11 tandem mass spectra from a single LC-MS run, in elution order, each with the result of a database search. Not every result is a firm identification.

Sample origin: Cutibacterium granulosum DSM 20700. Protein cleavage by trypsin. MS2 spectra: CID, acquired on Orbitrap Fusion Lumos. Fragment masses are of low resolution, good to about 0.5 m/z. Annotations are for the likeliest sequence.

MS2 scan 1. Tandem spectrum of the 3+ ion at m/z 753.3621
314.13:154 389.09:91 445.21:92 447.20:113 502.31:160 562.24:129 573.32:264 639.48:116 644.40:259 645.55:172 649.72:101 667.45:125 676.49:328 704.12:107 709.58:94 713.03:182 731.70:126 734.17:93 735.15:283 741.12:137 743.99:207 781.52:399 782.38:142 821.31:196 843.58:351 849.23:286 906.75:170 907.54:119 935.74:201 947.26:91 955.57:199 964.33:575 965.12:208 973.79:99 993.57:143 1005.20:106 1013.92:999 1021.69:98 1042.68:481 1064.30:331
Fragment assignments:
| m/z | ion |
|---|---|
| 389.09 | y3 |
| 502.31 | y4 |
| 573.32 | y5 |
| 644.40 | y6 |
| 781.52 | y7 |
| 993.57 | y9 |
| 639.48 | y11^2+ |
| 713.03 | y12^2+ |
| 849.23 | y15^2+ |
| 906.75 | y16^2+ |
| 964.33 | y17^2+ |
| 1013.92 | y18^2+ |
| 1064.30 | y19^2+ |
| 447.20 | b4 |
| 562.24 | b5 |
| 843.58 | b15^2+ |
| 935.74 | b17^2+ |
| 1042.68 | b19^2+ |
| 314.13 | b3-18 |
| 676.49 | y18^3+ or b6 |
| 782.38 | y7 13C |
Possible identities:
* MTVDDNASFRQPDHAALVDR 0.99
Mods: none
Error: +4.4 ppm
Bonds covered: 14 of 19

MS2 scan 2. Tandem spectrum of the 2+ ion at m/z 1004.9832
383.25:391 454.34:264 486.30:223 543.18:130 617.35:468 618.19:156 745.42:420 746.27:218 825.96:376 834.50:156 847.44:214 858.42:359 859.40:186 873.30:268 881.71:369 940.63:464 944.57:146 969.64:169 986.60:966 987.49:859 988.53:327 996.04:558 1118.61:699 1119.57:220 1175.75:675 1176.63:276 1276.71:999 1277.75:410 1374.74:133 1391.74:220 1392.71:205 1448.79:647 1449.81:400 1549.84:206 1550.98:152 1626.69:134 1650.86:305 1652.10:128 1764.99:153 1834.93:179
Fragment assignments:
| m/z | ion |
|---|---|
| 383.25 | y3 |
| 454.34 | y4 |
| 617.35 | y5 |
| 745.42 | y6 |
| 858.42 | y7 |
| 1118.61 | y9 |
| 1175.75 | y10 |
| 1276.71 | y11 |
| 1391.74 | y12 |
| 1448.79 | y13 |
| 1549.84 | y14 |
| 1650.86 | y15 |
| 825.96 | y15^2+ |
| 834.50 | b8 |
| 1392.71 | b13 |
| 1626.69 | b15 |
| 1834.93 | b17 |
| 543.18 | b5-18 |
| 1374.74 | b13-18 or y12-17 |
| 996.04 | prec-18^2+ |
| 618.19 | y5 13C |
| 746.27 | y6 13C |
| 859.40 | y7 13C |
| 1119.57 | y9 13C |
| 1176.63 | y10 13C |
| 1277.75 | y11 13C |
| 1449.81 | y13 13C |
| 1550.98 | y14 13C |
Possible identities:
* MVQTTGDTGPYLQYAHAR 0.99
Mods: none
Error: +2.3 ppm
Bonds covered: 13 of 17

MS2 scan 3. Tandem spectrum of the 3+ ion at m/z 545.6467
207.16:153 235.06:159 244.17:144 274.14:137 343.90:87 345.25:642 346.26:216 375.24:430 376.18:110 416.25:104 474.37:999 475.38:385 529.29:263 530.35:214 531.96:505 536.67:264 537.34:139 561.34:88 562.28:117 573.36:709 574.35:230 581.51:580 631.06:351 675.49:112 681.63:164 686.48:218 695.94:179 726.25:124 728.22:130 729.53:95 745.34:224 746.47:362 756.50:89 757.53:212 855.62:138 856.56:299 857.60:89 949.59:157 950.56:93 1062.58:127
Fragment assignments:
| m/z | ion |
|---|---|
| 274.14 | y2 |
| 375.24 | y3 |
| 474.37 | y4 |
| 573.36 | y5 |
| 686.48 | y6 |
| 343.90 | y6^2+ |
| 856.56 | y8 |
| 949.59 | b10 |
| 1062.58 | b11 |
| 531.96 | b11^2+ |
| 581.51 | b12^2+ |
| 631.06 | b13^2+ |
| 681.63 | b14^2+ |
| 561.34 | y11-18^2+ |
| 376.18 | y3 13C |
| 574.35 | y5 13C |
| 857.60 | y8 13C |
| 950.56 | b10 13C |
Possible identities:
* TSGLHPDAAVLVVTVR 0.90
Mods: none
Error: +1.9 ppm
Bonds covered: 6 of 15

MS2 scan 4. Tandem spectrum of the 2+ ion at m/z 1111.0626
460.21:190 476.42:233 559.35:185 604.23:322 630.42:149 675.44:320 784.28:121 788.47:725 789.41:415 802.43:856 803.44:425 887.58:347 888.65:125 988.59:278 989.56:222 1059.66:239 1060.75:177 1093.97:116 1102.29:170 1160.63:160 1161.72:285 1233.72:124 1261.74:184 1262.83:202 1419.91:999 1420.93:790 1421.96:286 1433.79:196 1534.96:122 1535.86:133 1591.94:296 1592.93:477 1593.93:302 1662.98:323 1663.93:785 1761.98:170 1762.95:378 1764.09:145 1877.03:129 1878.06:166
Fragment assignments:
| m/z | ion |
|---|---|
| 476.42 | y4 |
| 604.23 | y5 |
| 675.44 | y6 |
| 788.47 | y7 |
| 887.58 | y8 |
| 988.59 | y9 |
| 1059.66 | y10 |
| 1160.63 | y11 |
| 1261.74 | y12 |
| 1419.91 | y14 |
| 1534.96 | y15 |
| 1591.94 | y16 |
| 1662.98 | y17 |
| 1761.98 | y18 |
| 1877.03 | y19 |
| 460.21 | b4 |
| 559.35 | b5 |
| 630.42 | b6 |
| 802.43 | b8 |
| 1233.72 | b13 |
| 1433.79 | b15 |
| 784.28 | b8-18 |
| 1102.29 | prec-18^2+ |
| 789.41 | y7 13C |
| 803.44 | b8 13C |
| 888.65 | y8 13C |
| 989.56 | y9 13C |
| 1060.75 | y10 13C |
| 1420.93 | y14 13C |
| 1535.86 | y15 13C |
| 1878.06 | y19 13C |
Possible identities:
* KTDDVAGDGTTTATVLAQAMVR 0.99
Mods: none
Error: +2.3 ppm
Bonds covered: 15 of 21

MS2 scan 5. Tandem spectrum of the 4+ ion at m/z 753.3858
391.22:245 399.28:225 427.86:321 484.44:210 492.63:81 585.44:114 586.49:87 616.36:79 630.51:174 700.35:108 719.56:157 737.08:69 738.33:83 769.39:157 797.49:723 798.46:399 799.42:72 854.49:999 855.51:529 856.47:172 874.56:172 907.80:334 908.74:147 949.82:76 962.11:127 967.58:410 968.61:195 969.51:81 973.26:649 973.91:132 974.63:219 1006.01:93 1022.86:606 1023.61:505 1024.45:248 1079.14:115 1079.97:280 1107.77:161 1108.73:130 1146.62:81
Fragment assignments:
| m/z | ion |
|---|---|
| 391.22 | y3 |
| 585.44 | y5 |
| 700.35 | y6 |
| 797.49 | y7 |
| 854.49 | y8 |
| 427.86 | y8^2+ |
| 967.58 | y9 |
| 484.44 | y9^2+ |
| 738.33 | y14^2+ |
| 719.56 | b13^2+ |
| 769.39 | b14^2+ |
| 907.80 | b17^2+ |
| 973.26 | b18^2+ |
| 1022.86 | b19^2+ |
| 1079.14 | b20^2+ |
| 1107.77 | b21^2+ |
| 399.28 | y7^2+ or b7-18^2+ |
| 492.63 | y14^3+ or b9-18^2+ |
| 874.56 | a8 or b25^3+ |
| 798.46 | y7 13C |
| 855.51 | y8 13C |
| 968.61 | y9 13C |
Possible identities:
* KAEFLPESVVAEHVGYGMVLGPDGHPFK 0.90
Mods: none
Error: +2.7 ppm
Bonds covered: 10 of 27

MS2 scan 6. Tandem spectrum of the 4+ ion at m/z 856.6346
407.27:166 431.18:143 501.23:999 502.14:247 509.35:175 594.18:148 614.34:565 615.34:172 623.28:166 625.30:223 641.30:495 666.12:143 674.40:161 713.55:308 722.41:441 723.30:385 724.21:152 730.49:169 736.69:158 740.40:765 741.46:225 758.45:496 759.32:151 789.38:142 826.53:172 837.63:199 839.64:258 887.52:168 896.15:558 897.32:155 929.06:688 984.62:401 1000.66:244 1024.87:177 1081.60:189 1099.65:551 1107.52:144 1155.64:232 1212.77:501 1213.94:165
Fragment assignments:
| m/z | ion |
|---|---|
| 407.27 | b3 |
| 641.30 | b5 |
| 740.40 | b6 |
| 837.63 | b7 |
| 722.41 | b6-18 |
| 623.28 | b5-18 or y15^3+ |
| 741.46 | b6 13C |
Possible identities:
* YDQSFVPEFNAGAMENAGC[Carbamidomethyl]VTHRDEYLFR 0.90
Mods: carbamidomethylation on C19
Error: +0.2 ppm
Bonds covered: 4 of 28

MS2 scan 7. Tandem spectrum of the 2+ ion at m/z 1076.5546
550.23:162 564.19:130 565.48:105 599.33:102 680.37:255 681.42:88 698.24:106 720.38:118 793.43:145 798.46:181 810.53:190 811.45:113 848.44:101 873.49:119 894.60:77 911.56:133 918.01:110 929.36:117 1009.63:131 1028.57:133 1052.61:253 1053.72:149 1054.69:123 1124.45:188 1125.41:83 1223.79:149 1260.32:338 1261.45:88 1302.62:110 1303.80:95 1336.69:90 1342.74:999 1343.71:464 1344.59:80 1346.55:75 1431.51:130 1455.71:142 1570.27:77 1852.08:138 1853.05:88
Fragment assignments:
| m/z | ion |
|---|---|
| 873.49 | y9 |
| 1342.74 | y13 |
| 1455.71 | y14 |
| 810.53 | b8 |
| 1852.08 | b18 |
| 680.37 | b7-17 |
| 793.43 | b8-17 |
| 681.42 | b7-17 13C |
| 811.45 | b8 13C |
| 1343.71 | y13 13C |
| 1853.05 | b18 13C |
Possible identities:
* NGIGELLIPENEPGSSIMPGK 0.60
* something unlisted 0.40

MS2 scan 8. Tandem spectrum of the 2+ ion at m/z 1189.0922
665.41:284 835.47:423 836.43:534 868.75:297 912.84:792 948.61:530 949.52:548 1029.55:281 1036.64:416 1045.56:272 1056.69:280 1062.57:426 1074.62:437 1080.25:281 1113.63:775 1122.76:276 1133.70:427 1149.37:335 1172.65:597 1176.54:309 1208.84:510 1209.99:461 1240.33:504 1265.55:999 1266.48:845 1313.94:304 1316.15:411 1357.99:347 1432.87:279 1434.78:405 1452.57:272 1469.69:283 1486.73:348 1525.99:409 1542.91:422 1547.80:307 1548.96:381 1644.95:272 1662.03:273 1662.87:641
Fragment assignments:
| m/z | ion |
|---|---|
| 835.47 | y8 |
| 948.61 | y9 |
| 1547.80 | y15 |
| 1662.03 | y16 |
| 1542.91 | b15 |
| 1644.95 | y16-17 |
| 1029.55 | b10-17 |
Possible identities:
* GVEFIAVNTDAQALLNSSDADVK 0.60
* something unlisted 0.40

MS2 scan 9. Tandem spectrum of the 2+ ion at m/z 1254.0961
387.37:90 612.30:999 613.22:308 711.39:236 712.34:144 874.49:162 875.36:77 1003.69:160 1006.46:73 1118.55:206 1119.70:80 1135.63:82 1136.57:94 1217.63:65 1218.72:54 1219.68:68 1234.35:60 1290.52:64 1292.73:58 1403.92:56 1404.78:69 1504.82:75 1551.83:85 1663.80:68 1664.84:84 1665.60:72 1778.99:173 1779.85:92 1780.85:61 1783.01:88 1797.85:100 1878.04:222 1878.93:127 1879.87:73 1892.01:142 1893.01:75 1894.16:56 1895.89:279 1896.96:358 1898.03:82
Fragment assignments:
| m/z | ion |
|---|---|
| 387.37 | y3 |
| 612.30 | y5 |
| 874.49 | y7 |
| 1118.55 | y9 |
| 1217.63 | y10 |
| 1663.80 | y14 |
| 1892.01 | y16 |
| 1219.68 | b10 |
| 1290.52 | b11 |
| 1504.82 | b13 |
| 1895.89 | b16 |
| 1878.04 | b16-18 |
| 711.39 | y6 or b6-18 |
| 1778.99 | y15 or b15-18 |
| 613.22 | y5 13C |
| 875.36 | y7 13C |
| 1119.70 | y9 13C |
| 1218.72 | y10 13C |
| 1664.84 | y14 13C |
| 1893.01 | y16 13C |
| 1896.96 | b16 13C |
Possible identities:
* WTQSILDLM[Oxidation]DAVDEYVPQPDR 0.99
Mods: oxidation on M9
Error: +3.6 ppm
Bonds covered: 9 of 20

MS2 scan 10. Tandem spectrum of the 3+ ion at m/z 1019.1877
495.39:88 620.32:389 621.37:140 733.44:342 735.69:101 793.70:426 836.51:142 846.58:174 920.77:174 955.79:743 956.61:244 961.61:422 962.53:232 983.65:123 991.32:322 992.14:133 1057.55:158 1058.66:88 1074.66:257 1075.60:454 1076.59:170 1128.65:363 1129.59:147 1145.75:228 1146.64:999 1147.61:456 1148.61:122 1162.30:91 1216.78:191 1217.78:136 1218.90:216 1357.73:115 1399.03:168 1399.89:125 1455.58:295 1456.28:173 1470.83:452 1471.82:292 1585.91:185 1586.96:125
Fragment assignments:
| m/z | ion |
|---|---|
| 620.32 | y5 |
| 733.44 | y6 |
| 846.58 | y7 |
| 961.61 | y8 |
| 1074.66 | y9 |
| 1145.75 | y10 |
| 1216.78 | y11 |
| 1585.91 | y15 |
| 793.70 | y15^2+ |
| 955.79 | y18^2+ |
| 991.32 | y19^2+ |
| 1075.60 | b12 |
| 1146.64 | b13 |
| 1357.73 | b15 |
| 1470.83 | b16 |
| 920.77 | b20^2+ |
| 1162.30 | b25^2+ |
| 1218.90 | b26^2+ |
| 1455.58 | b30^2+ |
| 495.39 | b6-18 |
| 1057.55 | b12-18 or y9-17 |
| 1128.65 | b13-18 or y10-17 |
| 1399.03 | b29^2+ or y28-18^2+ |
| 621.37 | y5 13C |
| 962.53 | y8 13C |
| 1076.59 | b12 13C |
| 1147.61 | b13 13C |
| 1217.78 | y11 13C |
| 1586.96 | y15 13C |
Possible identities:
* GLATGLGDEGGFAPNLPSNAAALDLIC[Carbamidomethyl]EAIK 0.90
Mods: carbamidomethylation on C27
Error: +2.6 ppm
Bonds covered: 12 of 30

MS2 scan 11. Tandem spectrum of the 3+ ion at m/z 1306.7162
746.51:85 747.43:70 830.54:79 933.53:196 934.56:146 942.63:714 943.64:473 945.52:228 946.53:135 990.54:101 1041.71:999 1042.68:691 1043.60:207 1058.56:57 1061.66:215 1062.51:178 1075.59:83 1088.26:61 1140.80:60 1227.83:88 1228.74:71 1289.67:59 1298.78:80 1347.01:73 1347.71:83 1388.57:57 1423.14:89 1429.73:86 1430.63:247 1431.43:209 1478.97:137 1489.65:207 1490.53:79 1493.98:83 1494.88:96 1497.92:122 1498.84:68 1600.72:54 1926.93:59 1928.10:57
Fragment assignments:
| m/z | ion |
|---|---|
| 746.51 | y7 |
| 942.63 | y9 |
| 1041.71 | y10 |
| 1140.80 | y11 |
| 1227.83 | y12 |
| 1298.78 | y13 |
| 1429.73 | y28^2+ |
| 933.53 | b8 |
| 990.54 | b9 |
| 1061.66 | b10 |
| 1430.63 | b28-18^2+ |
| 934.56 | b8 13C |
| 943.64 | y9 13C |
| 1042.68 | y10 13C |
| 1062.51 | b10 13C |
| 1228.74 | y12 13C |
Possible identities:
* EYDTVLLVGAPLLTYTDSSVIAAQVASVVPVVQSGTVR 0.60
* something unlisted 0.40